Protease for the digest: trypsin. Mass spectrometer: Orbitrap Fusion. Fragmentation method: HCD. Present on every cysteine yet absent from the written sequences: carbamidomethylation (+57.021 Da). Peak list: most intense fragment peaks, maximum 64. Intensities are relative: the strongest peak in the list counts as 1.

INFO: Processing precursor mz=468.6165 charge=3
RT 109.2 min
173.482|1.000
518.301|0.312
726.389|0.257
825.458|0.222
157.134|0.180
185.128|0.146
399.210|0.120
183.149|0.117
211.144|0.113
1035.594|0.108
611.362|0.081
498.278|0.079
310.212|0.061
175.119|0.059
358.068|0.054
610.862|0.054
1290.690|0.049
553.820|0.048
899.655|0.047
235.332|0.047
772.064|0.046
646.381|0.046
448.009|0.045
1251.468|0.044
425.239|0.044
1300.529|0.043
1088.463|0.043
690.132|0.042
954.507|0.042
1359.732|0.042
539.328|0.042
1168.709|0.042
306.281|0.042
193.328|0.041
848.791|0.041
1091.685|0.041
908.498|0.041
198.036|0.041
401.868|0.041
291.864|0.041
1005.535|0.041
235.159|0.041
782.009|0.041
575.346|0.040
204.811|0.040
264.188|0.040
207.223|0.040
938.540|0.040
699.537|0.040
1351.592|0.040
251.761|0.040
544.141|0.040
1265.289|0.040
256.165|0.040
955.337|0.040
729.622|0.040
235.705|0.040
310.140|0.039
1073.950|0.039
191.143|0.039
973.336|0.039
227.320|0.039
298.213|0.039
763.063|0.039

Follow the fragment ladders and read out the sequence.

The precursor m/z of 468.6165 at charge 3+ translates to a neutral mass of 1402.828 Da.

The y series goes from the C-terminus, and its starting value is water plus a proton (19.018):
y1 175.119: +156.101 = R
y3 399.210: +224.091 = a gap that may be H + S (this step gives no order)
y4 498.278: +99.068 = V
y5 611.362: +113.084 = L/I
y6 726.389: +115.027 = D
y7 825.458: +99.069 = V
y8 938.540: +113.082 = L/I
y9 1035.594: +97.054 = P
From the final y ion to the full peptide (MH+): 368.24 = a gap (residues unknown)

Reading the b ions from the N-terminus, with a proton (1.007) as the start:
b2 185.128: +184.121 = a gap that may be A + L/I (this step gives no order)
b3 298.213: +113.085 = L/I

The complement of y 1035.594 lies 71.04 from b 298.213: A

Reading, N- to C-terminus: <gap 184.121>LAPLVDLV<gap 224.091>R (unresolved stretches are given as masses). Each L may be isoleucine.

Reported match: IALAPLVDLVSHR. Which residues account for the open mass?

IA accounts for the 184.121 gap (calc. 184.121).
SH accounts for the 224.091 gap (calc. 224.091).
Whole peptide: calculated 1402.830 Da, measured 1402.828.

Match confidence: almost certain
Labelled peaks: y1 175.119, y3 399.210, y4 498.278, y5 611.362, y6 726.389, y7 825.458, y8 938.540, y9 1035.594, y9(2+) 518.301, y10(2+) 553.820, b2 185.128, b3 298.213, a2 157.134, internal-ALA 256.165, internal-PLV 310.212, internal-PLVD 425.239